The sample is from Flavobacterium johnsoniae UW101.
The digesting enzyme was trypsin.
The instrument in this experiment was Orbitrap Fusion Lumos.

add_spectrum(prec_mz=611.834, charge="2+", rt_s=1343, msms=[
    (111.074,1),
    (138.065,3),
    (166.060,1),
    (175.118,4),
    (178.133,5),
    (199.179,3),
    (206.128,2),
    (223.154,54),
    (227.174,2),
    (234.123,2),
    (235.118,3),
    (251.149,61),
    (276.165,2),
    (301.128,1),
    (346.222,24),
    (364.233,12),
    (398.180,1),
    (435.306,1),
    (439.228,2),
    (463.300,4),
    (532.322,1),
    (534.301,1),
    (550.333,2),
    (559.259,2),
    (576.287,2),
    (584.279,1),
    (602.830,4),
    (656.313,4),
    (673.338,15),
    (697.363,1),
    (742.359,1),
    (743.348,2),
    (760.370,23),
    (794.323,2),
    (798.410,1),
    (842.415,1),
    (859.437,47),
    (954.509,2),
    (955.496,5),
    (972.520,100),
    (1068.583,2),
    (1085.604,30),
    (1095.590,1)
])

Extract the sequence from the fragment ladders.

The precursor at m/z 611.834 with charge 2+ has a neutral mass of 1221.653 Da.

Reading from the C-terminal end, the y series starts at water plus a proton (19.018):
y1 175.118: +156.100 = R
y2 276.165: +101.047 = T
y3 439.228: +163.063 = Y
y4 576.287: +137.059 = H
y5 673.338: +97.051 = P
y6 760.370: +87.032 = S
y7 859.437: +99.067 = V
y8 972.520: +113.083 = L/I
y9 1085.604: +113.084 = L/I
Interval from the last y ion to the full peptide (MH+): 137.06 = H

b-ion ladder, read starting at the N-terminus, from a single proton (1.007):
b2 251.149: +250.142 = possibly H + L/I (order not shown)
b3 364.233: +113.084 = L/I
b4 463.300: +99.067 = V
b5 550.333: +87.033 = S

Matched to HLIVSPHYTR, 1221.662 Da calc. The ladders do not distinguish L from I.

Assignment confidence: 0.99
Peak annotations: {"y1": 175.118, "y2": 276.165, "y3": 439.228, "y4": 576.287, "y5": 673.338, "y6": 760.370, "y7": 859.437, "y8": 972.520, "y9": 1085.604, "b2": 251.149, "b3": 364.233, "b4": 463.300, "b5": 550.333, "y4-NH3": 559.259, "y5-NH3": 656.313, "y6-H2O": 742.359, "y6-NH3": 743.348, "y7-NH3": 842.415, "y8-H2O": 954.509, "y8-NH3": 955.496, "y9-NH3": 1068.583, "y9-H2O 2+": 534.301, "b3-H2O": 346.222, "b5-H2O": 532.322, "a2": 223.154, "a4": 435.306, "prec-H2O 2+": 602.830, "LI-CO internal": 199.179, "LI internal": 227.174, "PH internal": 235.118, "HY internal": 301.128, "PHY internal": 398.180}